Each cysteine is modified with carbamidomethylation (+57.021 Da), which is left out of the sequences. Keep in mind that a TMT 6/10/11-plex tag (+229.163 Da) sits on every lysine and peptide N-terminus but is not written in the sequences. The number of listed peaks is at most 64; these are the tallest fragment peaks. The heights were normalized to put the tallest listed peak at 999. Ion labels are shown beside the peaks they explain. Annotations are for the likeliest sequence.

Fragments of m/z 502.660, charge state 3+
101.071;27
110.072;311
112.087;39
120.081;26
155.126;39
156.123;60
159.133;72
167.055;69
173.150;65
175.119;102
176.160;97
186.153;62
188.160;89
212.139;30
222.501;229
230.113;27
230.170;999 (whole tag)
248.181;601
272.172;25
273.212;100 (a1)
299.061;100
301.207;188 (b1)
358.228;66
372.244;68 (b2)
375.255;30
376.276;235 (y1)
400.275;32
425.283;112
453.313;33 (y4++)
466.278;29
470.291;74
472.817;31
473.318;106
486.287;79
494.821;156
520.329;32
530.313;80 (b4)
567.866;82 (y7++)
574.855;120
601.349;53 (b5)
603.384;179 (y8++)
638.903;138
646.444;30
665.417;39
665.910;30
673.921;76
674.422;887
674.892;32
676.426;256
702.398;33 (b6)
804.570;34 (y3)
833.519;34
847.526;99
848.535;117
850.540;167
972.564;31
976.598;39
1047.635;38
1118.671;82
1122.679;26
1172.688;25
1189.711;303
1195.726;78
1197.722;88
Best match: AAGTATAKK
Probability correct: 90%
Modified residues: only the fixed ones
Backbone bonds with an ion: 6 of 8
Source protein: Histone H1.4 (H1-4, P43274)
Protein's organism: Mus musculus

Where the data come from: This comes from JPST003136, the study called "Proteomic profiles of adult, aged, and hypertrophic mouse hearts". Sample from Mus musculus. Recorded for this sample: strain: C57BL/6J; material: heart left ventricle. Digestion enzyme: trypsin. Acquired on Q Exactive with HCD.